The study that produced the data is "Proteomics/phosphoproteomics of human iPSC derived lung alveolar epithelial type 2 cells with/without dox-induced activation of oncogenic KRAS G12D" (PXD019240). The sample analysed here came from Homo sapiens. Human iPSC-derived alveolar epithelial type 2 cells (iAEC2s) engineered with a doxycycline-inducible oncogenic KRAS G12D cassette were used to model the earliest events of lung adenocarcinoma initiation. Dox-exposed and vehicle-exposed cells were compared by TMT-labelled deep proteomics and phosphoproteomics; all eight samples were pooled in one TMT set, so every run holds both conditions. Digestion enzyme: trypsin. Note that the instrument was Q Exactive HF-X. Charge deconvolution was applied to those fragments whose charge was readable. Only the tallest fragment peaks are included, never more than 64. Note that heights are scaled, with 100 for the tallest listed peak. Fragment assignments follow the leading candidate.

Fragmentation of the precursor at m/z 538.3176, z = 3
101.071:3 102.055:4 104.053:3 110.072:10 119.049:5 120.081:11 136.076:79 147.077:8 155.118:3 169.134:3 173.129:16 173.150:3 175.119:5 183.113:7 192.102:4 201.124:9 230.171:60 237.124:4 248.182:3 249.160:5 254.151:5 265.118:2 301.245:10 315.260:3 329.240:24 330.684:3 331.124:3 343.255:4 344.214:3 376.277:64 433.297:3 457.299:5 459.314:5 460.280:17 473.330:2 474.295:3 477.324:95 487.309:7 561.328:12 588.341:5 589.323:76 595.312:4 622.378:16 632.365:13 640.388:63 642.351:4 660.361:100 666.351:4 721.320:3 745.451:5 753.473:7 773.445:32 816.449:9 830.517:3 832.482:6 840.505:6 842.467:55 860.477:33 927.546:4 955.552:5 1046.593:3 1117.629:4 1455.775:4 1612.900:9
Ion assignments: 102.055 is Imm-E; 104.053 is Imm-M; 136.076 is Imm-Y; 173.129 is internal LS-CO; 183.113 is internal LS-H2O; 201.124 is internal LS; 230.171 is tag ion; 237.124 is internal YT-CO; 265.118 is internal YT; 301.245 is a1; 329.240 is b1; 376.277 is y1; 459.314 is y2-H2O; 460.280 is b2; 477.324 is y2; 561.328 is a3; 589.323 is b3; 622.378 is y3-H2O; 632.365 is a4; 640.388 is y3; 642.351 is b4-H2O; 660.361 is b4; 745.451 is a5; 753.473 is y4; 773.445 is b5; 832.482 is a6; 840.505 is y5; 842.467 is b6-H2O; 860.477 is b6; 955.552 is b7-H2O
Possible peptides: {"[TMT6plex]-VMEALSLYTK[TMT6plex]": 0.99}
Modifications: a TMT 6/10/11-plex tag on the N-terminus and a TMT 6/10/11-plex tag on K10 | Calculated mass: 1611.9312 Da | Mass error: -0.1 ppm | Bond coverage: 9 of 9 | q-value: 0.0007 | Species: Homo sapiens